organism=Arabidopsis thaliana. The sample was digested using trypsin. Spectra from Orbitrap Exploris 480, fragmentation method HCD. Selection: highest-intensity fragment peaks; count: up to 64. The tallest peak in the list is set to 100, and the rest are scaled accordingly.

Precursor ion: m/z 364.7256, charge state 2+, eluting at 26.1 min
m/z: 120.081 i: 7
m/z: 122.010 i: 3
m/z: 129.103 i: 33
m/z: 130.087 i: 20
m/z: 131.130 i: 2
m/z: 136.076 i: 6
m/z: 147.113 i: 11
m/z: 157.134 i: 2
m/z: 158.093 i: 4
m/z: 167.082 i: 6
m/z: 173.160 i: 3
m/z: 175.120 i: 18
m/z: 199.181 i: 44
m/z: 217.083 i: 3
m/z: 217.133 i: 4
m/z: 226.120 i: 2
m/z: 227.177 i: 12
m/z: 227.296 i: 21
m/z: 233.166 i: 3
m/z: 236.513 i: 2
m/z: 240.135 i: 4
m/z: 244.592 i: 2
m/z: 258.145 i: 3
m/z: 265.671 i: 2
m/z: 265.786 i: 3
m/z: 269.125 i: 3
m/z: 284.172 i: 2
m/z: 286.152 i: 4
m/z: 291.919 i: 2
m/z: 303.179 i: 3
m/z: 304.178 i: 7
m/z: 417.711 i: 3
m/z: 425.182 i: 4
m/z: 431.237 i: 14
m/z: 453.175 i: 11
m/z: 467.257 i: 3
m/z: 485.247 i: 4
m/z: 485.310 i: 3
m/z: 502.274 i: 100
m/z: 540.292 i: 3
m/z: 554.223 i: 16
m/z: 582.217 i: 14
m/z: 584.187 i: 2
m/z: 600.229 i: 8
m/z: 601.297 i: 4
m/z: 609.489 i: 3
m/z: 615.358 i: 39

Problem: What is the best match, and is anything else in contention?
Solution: ILAAANR (0.90)

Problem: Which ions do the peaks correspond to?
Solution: y5+ (502.274), a2+ (199.181), y6+ (615.358), y1+ (175.120), y4+ (431.237), b2+ (227.177), y1-NH3+ (158.093), y5-NH3+ (485.247)

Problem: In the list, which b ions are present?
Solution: b2.

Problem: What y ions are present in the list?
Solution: y1, y4, y5 and y6.

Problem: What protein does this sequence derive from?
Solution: DUF1664 domain-containing protein (AXX17_At1g40410, A0A178WMF3), residues 18 to 24; number of other genes with the same peptide: 1.

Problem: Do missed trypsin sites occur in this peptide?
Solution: No, none.